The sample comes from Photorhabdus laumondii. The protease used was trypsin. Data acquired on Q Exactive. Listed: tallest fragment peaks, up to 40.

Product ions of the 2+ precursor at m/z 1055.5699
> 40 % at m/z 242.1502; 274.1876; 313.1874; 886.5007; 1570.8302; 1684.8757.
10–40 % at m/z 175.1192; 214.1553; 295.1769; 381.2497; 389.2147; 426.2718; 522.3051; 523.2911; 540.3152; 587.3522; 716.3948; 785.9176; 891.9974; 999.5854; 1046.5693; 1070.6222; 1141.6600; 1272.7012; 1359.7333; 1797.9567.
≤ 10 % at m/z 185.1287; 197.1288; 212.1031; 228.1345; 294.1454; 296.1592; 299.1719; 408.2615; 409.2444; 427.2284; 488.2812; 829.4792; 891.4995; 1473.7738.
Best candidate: QLAINPNSMAALGIEVVDVR (0.99)
Modified residues: none
Molecular formula: C91H156N26O29S
Calculated mass: 2109.1252 Da
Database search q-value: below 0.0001
Neutral mass: 2109.125 Da
Order not shown by the fragments: Q1-L2
Marked peaks: 175.1192 [y1] | 185.1287 [int(LA)] | 212.1031 [int(NP)] | 214.1553 [a2] | 228.1345 [int(IN)] | 242.1502 [b2] | 274.1876 [y2] | 295.1769 [b3-H2O] | 296.1592 [b3-NH3] | 299.1719 [int(AIN)] | 313.1874 [b3] | 389.2147 [y3] | 408.2615 [b4-H2O] | 409.2444 [b4-NH3] | 426.2718 [b4] | 488.2812 [y4] | 522.3051 [b5-H2O] | 523.2911 [b5-NH3] | 540.3152 [b5] | 587.3522 [y5] | 716.3948 [y6] | 785.9176 [y15^2] | 829.4792 [y7] | 886.5007 [y8] | 999.5854 [y9] | 1046.5693 [precursor-H2O^2] | 1070.6222 [y10] | 1141.6600 [y11] | 1272.7012 [y12] | 1359.7333 [y13] | 1473.7738 [y14] | 1570.8302 [y15] | 1684.8757 [y16] | 1797.9567 [y17]